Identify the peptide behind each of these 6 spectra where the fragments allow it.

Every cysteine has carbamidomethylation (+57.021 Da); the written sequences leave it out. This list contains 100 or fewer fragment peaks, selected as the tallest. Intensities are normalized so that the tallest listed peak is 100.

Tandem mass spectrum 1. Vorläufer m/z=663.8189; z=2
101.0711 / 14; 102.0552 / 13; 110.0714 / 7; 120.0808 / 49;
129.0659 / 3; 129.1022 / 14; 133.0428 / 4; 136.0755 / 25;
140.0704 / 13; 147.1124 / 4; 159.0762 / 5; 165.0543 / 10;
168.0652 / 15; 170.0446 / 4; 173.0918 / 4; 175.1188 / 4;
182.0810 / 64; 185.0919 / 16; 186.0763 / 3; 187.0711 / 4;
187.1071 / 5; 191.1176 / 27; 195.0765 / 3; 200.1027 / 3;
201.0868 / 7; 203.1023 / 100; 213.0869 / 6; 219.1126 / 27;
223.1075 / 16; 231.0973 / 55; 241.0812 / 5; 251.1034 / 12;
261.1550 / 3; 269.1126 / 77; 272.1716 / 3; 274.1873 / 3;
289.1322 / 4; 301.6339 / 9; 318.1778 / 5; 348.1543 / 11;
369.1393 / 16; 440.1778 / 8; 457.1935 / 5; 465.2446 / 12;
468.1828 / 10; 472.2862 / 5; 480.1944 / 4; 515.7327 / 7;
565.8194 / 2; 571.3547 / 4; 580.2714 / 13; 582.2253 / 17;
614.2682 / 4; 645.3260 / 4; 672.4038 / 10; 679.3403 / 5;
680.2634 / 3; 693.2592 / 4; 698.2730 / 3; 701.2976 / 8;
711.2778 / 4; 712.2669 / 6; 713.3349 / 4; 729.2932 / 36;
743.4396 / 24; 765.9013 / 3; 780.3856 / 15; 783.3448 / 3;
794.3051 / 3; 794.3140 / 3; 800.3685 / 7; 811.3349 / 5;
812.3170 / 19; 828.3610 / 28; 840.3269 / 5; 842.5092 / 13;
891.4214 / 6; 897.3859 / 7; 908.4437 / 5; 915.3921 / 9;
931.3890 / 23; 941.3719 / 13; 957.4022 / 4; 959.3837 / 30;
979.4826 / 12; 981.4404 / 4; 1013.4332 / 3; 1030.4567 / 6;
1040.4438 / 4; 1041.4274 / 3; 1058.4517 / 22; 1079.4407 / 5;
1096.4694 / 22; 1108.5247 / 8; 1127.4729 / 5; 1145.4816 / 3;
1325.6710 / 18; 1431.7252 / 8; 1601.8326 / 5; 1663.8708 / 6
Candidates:
1. FAEAQTVDFGNK	0.99
Modified residues: none
Backbone bonds with an ion: 10 of 11
Organism: Xenopus laevis
Fragment assignments: 101.0711 is imm(Q) | 102.0552 is imm(E) | 120.0808 is imm(F) | 129.1022 is y1-H2O+ | 147.1124 is y1+ | 191.1176 is a2+ | 219.1126 is b2+ | 261.1550 is y2+ | 318.1778 is y3+ | 348.1543 is b3+ | 465.2446 is y4+ | 580.2714 is y5+ | 679.3403 is y6+ | 780.3856 is y7+ | 891.4214 is y8-NH3+ | 908.4437 is y8+ | 979.4826 is y9+ | 1108.5247 is y10+

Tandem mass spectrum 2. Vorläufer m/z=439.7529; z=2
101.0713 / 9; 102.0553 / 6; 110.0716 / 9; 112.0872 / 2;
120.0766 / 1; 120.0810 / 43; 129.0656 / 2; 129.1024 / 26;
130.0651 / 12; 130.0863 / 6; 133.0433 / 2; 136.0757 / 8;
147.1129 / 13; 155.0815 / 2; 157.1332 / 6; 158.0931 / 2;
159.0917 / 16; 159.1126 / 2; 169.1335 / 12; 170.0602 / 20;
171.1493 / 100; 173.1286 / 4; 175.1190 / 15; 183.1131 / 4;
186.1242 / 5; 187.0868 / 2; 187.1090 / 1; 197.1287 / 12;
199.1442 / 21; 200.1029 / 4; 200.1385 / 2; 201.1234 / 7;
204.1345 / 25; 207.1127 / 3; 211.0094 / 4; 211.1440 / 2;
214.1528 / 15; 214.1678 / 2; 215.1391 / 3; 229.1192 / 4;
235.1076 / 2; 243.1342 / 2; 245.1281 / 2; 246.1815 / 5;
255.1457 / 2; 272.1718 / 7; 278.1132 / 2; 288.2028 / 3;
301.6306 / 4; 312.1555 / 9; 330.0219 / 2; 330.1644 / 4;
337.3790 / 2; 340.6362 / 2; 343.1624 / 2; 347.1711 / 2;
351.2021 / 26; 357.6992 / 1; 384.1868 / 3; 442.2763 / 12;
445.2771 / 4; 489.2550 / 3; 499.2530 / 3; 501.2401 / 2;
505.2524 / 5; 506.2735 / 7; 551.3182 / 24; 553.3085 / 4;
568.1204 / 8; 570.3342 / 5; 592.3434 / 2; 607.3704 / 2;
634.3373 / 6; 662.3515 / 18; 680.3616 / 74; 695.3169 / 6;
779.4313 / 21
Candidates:
1. VVELSFGK	0.99
Modified residues: none
Backbone bonds with an ion: 6 of 7
Fragment assignments: 102.0553 is imm(E) | 120.0810 is imm(F) | 129.1024 is y1-H2O+ | 130.0863 is y1-NH3+ | 147.1129 is y1+ | 171.1493 is a2+ | 173.1286 is int(LS-CO) | 183.1131 is int(LS-H2O) | 186.1242 is y2-H2O+ | 187.1090 is y2-NH3+ | 199.1442 is b2+ | 201.1234 is int(LS) | 204.1345 is y2+ | 207.1127 is int(SF-CO) | 215.1391 is int(EL-CO) | 229.1192 is int(VE) | 235.1076 is int(SF) | 243.1342 is int(EL) | 312.1555 is int(ELS-H2O) | 330.1644 is int(ELS) | 351.2021 is y3+ | 551.3182 is y5+ | 662.3515 is y6-H2O+ | 680.3616 is y6+ | 779.4313 is y7+

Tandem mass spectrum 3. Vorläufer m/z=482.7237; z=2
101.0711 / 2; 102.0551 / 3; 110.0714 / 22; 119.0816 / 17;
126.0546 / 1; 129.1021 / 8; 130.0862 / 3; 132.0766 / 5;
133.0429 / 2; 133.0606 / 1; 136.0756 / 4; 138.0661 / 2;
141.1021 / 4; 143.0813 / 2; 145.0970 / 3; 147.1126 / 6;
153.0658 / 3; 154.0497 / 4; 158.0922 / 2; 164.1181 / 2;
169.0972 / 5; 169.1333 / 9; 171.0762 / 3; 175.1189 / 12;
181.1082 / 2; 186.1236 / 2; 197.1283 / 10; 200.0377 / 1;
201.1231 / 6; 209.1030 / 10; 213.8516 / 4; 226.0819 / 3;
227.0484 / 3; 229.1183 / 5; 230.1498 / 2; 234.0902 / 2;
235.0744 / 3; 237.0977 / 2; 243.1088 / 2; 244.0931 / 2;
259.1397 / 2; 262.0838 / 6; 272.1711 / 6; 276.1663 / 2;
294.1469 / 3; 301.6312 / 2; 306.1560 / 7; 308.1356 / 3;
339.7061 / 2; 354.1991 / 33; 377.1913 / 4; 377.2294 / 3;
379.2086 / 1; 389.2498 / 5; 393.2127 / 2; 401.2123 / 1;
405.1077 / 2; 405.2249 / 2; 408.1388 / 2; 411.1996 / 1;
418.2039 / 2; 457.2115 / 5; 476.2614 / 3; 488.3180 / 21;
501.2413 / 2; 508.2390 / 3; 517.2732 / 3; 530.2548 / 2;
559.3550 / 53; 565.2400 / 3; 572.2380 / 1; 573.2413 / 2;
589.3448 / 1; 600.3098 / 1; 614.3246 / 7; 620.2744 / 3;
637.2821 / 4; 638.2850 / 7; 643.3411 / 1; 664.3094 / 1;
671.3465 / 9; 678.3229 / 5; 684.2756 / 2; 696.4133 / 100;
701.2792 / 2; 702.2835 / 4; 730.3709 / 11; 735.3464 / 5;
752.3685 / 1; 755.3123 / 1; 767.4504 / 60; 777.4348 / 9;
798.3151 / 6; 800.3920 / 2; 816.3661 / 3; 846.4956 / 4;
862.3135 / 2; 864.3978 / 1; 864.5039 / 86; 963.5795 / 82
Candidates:
1. SM(+15.99)SLEEPR	0.70
2. something unlisted	0.30
Fragment assignments: 102.0551 is imm(E) | 158.0922 is y1-NH3+ | 171.0762 is b2-CH4SO+ | 175.1189 is y1+ | 235.0744 is b2+ | 272.1711 is y2+ | 401.2123 is y3+ | 530.2548 is y4+ | 643.3411 is y5+ | 730.3709 is y6+

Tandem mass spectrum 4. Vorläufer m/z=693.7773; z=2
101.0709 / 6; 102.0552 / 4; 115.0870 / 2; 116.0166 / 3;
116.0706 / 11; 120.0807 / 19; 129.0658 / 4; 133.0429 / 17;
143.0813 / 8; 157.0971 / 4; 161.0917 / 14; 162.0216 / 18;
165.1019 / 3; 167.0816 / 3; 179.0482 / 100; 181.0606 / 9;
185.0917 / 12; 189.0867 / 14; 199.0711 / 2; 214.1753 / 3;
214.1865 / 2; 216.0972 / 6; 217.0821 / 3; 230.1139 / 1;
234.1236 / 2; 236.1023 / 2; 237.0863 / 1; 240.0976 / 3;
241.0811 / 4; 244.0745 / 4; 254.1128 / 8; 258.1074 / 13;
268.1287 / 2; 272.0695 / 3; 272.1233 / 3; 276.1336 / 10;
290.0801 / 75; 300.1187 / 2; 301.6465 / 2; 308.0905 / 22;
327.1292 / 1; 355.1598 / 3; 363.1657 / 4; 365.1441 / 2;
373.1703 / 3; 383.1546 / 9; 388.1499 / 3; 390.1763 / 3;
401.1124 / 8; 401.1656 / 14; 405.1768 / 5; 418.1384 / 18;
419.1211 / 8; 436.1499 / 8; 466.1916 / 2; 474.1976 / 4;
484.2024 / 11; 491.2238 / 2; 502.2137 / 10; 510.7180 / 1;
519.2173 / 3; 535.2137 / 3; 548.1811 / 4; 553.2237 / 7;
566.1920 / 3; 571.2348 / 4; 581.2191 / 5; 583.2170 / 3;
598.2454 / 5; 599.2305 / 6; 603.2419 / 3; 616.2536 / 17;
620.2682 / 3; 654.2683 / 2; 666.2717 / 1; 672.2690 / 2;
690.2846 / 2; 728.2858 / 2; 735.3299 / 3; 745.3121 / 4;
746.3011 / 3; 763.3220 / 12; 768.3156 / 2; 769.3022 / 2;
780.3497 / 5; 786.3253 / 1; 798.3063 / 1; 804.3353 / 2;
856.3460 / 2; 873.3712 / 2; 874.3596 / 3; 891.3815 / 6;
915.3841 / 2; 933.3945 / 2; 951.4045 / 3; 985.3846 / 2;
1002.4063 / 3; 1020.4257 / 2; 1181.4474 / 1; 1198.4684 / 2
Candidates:
1. STPSSETNFQEC	0.90
2. STPSESTNFQEC	0.05
The order of two neighbouring residues is in doubt.
Modified residues: only the fixed ones
Backbone bonds with an ion: 7 of 11
Fragment assignments (top candidate): 101.0709 is imm(Q) | 102.0552 is imm(E) | 120.0807 is imm(F) | 133.0429 is imm(C(cam)) | 157.0971 is int(PS-CO) | 161.0917 is a2+ | 167.0816 is int(PS-H2O) | 179.0482 is y1+ | 185.0917 is int(PS) | 189.0867 is b2+ | 199.0711 is int(SE-H2O) | 216.0972 is int(TN) | 217.0821 is int(SE) | 230.1139 is int(QE-CO) | 240.0976 is int(QE-H2O) | 254.1128 is int(PSS-H2O) | 258.1074 is int(QE) | 268.1287 is b3-H2O+ | 272.1233 is int(PSS) | 276.1336 is int(FQ) | 290.0801 is y2-H2O+ | 308.0905 is y2+ | 355.1598 is b4-H2O+ | 363.1657 is int(TNF) | 373.1703 is b4+ | 390.1763 is int(NFQ) | 401.1656 is int(PSSE) | 405.1768 is int(FQE) | 418.1384 is y3-H2O+ | 419.1211 is y3-NH3+ | 436.1499 is y3+ | 491.2238 is int(TNFQ) | 502.2137 is int(PSSET) | 519.2173 is int(NFQE) | 566.1920 is y4-NH3+ | 571.2348 is b6-H2O+ | 583.2170 is y4+ | 616.2536 is int(PSSETN) | 786.3253 is b8-H2O+ | 798.3063 is y6+ | 804.3353 is b8+ | 933.3945 is b9-H2O+ | 951.4045 is b9+ | 1181.4474 is y10-NH3+ | 1198.4684 is y10+

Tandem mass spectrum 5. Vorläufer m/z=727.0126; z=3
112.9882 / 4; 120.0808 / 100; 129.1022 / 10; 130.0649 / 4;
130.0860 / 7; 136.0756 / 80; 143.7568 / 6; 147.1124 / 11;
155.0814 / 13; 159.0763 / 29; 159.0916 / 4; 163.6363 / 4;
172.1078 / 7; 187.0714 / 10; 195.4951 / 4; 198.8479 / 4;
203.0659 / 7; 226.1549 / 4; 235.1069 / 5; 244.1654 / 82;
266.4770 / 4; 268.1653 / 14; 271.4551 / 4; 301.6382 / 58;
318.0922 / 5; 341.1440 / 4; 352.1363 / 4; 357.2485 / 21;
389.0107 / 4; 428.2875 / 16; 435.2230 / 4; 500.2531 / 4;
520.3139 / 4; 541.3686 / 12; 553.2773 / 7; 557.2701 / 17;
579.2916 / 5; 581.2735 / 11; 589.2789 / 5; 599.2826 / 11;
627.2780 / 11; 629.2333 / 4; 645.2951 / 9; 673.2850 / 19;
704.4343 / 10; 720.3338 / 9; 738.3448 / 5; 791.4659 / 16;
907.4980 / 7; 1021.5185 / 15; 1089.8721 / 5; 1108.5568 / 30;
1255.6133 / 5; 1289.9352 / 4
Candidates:
1. DAPGLYGSYFSDDSYIALPK	0.99
Modified residues: none
Backbone bonds with an ion: 12 of 19
Fragment assignments: 120.0808 is imm(F) | 129.1022 is y1-H2O+ | 130.0860 is y1-NH3+ | 136.0756 is imm(Y) | 147.1124 is y1+ | 155.0814 is int(PG) | 159.0763 is a2+ | 187.0714 is b2+ | 203.0659 is int(SD) | 226.1549 is y2-H2O+ | 235.1069 is int(FS) | 244.1654 is y2+ | 268.1653 is int(PGL) | 318.0922 is int(SDD) | 341.1440 is b4+ | 357.2485 is y3+ | 428.2875 is y4+ | 435.2230 is int(SYIA) | 541.3686 is y5+ | 599.2826 is b6-H2O+ | 704.4343 is y6+ | 791.4659 is y7+ | 1021.5185 is y9+ | 1108.5568 is y10+ | 1255.6133 is y11+

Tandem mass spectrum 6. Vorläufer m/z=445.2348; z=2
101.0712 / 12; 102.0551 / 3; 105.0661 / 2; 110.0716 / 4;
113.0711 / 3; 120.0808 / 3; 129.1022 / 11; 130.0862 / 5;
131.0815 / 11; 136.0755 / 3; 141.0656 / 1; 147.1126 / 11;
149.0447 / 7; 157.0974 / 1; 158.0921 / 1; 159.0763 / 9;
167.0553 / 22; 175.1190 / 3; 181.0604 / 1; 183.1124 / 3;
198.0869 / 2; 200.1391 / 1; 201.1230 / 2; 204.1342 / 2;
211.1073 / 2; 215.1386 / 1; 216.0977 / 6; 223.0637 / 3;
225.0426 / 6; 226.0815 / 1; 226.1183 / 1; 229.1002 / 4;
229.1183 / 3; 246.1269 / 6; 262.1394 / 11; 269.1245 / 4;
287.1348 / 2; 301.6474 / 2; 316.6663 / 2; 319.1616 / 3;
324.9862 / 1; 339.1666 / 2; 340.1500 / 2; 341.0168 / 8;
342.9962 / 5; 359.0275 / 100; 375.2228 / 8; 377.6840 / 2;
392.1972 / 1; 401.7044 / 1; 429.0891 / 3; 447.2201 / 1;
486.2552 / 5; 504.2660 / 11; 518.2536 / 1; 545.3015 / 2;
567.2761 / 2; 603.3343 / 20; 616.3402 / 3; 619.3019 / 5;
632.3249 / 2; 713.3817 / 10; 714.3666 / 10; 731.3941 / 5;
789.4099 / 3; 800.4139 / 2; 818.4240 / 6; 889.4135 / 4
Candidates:
1. ASQVELDK	0.99
Modified residues: none
Backbone bonds with an ion: 7 of 7
Fragment assignments: 101.0712 is imm(Q) | 102.0551 is imm(E) | 129.1022 is y1-H2O+ | 130.0862 is y1-NH3+ | 131.0815 is a2+ | 141.0656 is b2-H2O+ | 147.1126 is y1+ | 159.0763 is b2+ | 262.1394 is y2+ | 269.1245 is b3-H2O+ | 287.1348 is b3+ | 375.2228 is y3+ | 486.2552 is y4-H2O+ | 504.2660 is y4+ | 603.3343 is y5+ | 713.3817 is y6-H2O+ | 714.3666 is y6-NH3+ | 731.3941 is y6+ | 800.4139 is y7-H2O+ | 818.4240 is y7+

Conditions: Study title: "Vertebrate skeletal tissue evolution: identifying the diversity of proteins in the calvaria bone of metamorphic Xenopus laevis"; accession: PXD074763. This one is from Xenopus laevis. Proteins were subjected to digestion with trypsin. Instrument for these spectra: Q Exactive HF-X. Peaks come from MaxQuant's processed lists, in which most multiply charged fragments are given as 1+.